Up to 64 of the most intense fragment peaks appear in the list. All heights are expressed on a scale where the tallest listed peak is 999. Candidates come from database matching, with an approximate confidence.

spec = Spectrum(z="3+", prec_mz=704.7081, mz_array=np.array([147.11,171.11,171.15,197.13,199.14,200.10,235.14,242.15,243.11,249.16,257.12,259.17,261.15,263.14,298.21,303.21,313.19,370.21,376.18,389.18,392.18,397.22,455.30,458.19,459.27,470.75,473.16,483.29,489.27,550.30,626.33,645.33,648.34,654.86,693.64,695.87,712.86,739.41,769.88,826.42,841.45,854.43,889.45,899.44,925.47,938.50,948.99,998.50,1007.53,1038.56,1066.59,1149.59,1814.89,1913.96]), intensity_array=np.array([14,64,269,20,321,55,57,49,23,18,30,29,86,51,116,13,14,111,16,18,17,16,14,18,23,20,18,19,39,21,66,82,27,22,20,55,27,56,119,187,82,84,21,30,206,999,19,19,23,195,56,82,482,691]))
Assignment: VVVYLDDNQKPPVGEGLNR (confident, 99%)
Modified residues: none; Theoretical neutral mass: 2111.1011 Da; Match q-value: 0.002; Protein: Nuclear pore complex protein Nup98-Nup96 (NUP98, P52948); Residues: 799-817; Measured neutral mass: 2111.102 Da; Specificity: one end was not made by the enzyme
Matched peaks: 938.50 -> y9+; 1913.96 -> y17+; 1814.89 -> y16+; 199.14 -> b2+; 171.15 -> a2+; 826.42 -> y15++; 769.88 -> y14++; 298.21 -> b3+; 841.45 -> y8+; 645.33 -> y6+; 171.11 -> int GL; 235.14 -> int VY-CO; 1066.59 -> y10+; 263.14 -> int VY; 899.44 -> y16-NH3++; 243.11 -> int NQ; 459.27 -> y4+; 654.86 -> y12++; 197.13 -> int PV; 998.50 -> y18-NH3++; 458.19 -> int LDDN; 473.16 -> int DDNQ

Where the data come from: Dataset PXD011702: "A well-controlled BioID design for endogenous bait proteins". The sample comes from Homo sapiens. Sample details: strain: HCT116; material: cells; treatment: doxorubicin and biotin; dose: doxorubicin 1 µM; biotin 50 µM; time: 24 h; medium: McCoy's 5A with dialyzed FBS; extract: streptavidin enrichment of biotinylated proteins. Protein digestion was performed with trypsin. Recorded on Q Exactive. Where isotope peaks gave a fragment's charge, it was converted to its singly charged m/z.